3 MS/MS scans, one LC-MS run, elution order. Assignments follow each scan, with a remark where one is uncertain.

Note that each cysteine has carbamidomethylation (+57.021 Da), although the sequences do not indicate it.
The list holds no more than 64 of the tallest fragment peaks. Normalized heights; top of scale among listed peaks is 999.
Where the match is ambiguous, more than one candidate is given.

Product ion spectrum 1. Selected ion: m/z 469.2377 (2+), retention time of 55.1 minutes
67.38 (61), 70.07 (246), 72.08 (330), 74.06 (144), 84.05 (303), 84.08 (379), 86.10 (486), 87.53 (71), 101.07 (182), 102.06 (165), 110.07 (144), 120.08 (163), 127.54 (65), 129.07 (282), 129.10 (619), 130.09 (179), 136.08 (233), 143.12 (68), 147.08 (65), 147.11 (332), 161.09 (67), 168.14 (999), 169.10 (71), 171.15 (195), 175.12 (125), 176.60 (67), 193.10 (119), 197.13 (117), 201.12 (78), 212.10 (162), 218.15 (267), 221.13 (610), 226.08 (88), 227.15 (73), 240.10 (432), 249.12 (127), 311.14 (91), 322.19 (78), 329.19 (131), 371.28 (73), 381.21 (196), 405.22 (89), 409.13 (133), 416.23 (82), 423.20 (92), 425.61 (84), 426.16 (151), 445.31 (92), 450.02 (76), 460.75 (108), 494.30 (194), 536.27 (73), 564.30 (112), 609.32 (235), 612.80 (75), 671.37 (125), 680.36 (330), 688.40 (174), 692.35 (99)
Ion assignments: 147.11: y1 +K, 218.15: y2 +A, 381.21: y3 +Y, 494.30: y4 +I, 609.32: y5 +D, 680.36: y6 +A, 129.10: y1-18, 130.09: y1-17, 201.12: y2-17, 240.10: b2-18, 311.14: b3-18, 426.16: b4-18, 102.06: a1, 84.05: Imm-E-18, 84.08: Imm-K-17, 86.10: Imm-L/I, 101.07: Imm-Q, 136.08: Imm-Y
Interpretation: EQADIYAK [0.98]
Explained intensity: 44%
Order not fixed by the main ion series: E1-Q2

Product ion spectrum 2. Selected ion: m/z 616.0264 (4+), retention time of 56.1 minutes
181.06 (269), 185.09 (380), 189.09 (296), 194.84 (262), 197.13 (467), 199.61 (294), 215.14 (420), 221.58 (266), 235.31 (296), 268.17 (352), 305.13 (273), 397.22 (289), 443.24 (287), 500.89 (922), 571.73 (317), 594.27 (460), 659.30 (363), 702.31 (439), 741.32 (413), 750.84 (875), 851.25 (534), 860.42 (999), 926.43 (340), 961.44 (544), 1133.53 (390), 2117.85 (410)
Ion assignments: 594.27: y10^2, 702.31: y12^2 +SE, 750.84: y13^2 +P, 500.89: y13^3, 961.44: b8
Interpretation: IKM[+15.9949]EAEENPSETETNDSHLDR [0.60]

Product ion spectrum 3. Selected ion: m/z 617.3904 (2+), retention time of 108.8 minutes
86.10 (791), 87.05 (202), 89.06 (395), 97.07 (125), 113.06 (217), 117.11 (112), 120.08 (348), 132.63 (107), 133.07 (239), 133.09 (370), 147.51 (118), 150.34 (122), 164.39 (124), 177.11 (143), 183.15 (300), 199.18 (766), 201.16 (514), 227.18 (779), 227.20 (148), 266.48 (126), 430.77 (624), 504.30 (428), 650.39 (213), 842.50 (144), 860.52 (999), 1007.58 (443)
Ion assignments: 650.39: y6, 860.52: y8 +PI, 430.77: y8^2, 1007.58: y9 +F, 504.30: y9^2, 227.18: b2 +LL, 842.50: y8-18, 199.18: a2, 86.10: Imm-L/I, 120.08: Imm-F
Interpretation: LLFPIFGVLSK [0.35]

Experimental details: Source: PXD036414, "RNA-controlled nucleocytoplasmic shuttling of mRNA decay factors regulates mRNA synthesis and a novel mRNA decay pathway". Sample organism: Saccharomyces cerevisiae. The study asks how nucleocytoplasmic shuttling of the yeast mRNA decay factor Xrn1, imported by the karyopherin Kap120 through two nuclear localization sequences, controls mRNA synthesis and decay. Proteomics runs profile the interactome of FLAG-tagged Xrn1 purified from yeast. Sample conditions: treatment: anti-FLAG pull-down (bait Xrn1-FLAG); extract: SDS-PAGE in-gel tryptic digest. The peptides result from digestion with trypsin. MS instrument: Q Exactive | fragmentation: HCD.